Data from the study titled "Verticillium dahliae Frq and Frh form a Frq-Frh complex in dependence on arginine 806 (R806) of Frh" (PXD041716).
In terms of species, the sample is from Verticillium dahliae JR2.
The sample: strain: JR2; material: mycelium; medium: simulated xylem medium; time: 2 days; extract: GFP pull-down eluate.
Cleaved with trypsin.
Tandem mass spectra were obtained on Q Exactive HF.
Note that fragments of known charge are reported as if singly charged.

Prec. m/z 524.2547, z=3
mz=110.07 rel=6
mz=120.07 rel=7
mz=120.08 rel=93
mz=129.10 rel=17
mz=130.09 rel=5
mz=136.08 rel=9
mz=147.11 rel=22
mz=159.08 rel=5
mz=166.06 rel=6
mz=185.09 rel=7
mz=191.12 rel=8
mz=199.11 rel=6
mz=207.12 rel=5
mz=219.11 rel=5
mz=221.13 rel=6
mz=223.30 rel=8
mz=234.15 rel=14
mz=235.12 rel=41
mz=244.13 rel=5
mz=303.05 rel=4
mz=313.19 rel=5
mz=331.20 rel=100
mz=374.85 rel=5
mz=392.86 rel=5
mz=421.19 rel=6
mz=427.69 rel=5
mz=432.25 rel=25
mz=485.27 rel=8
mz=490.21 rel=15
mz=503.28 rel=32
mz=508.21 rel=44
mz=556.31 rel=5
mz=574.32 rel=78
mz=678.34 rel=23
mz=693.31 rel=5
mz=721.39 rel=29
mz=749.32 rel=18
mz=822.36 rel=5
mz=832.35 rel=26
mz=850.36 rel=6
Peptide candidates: {"PHADSPSGTFAATPSK": "99%"}
Modified residues: none; Formula: C68H103N19O24; Mass error: -0.0 ppm; Protein match: Ornithine aminotransferase (BJF96_g1823, A0A2J8F4Y4); Residues: 3-18; Organism: Verticillium dahliae; Cleavage: one end was not made by the enzyme; Residues the ladder does not order: P1-H2, A3-D4, P6-G8
Fragment ions: 147.11 y1; 234.15 y2; 331.20 y3; 432.25 y4; 503.28 y5; 574.32 y6; 721.39 y7; 235.12 b2; 421.19 b4; 508.21 b5; 749.32 b8; 850.36 b9; 129.10 y1-H2O; 130.09 y1-NH3; 313.19 y3-H2O; 485.27 y5-H2O; 556.31 y6-H2O; 490.21 b5-H2O; 832.35 b9-H2O; 207.12 a2; 159.08 GT internal; 185.09 SP internal; 191.12 FA-CO internal; 199.11 TP internal; 219.11 FA internal; 244.13 AAT internal; 110.07 imm. H; 120.08 imm. F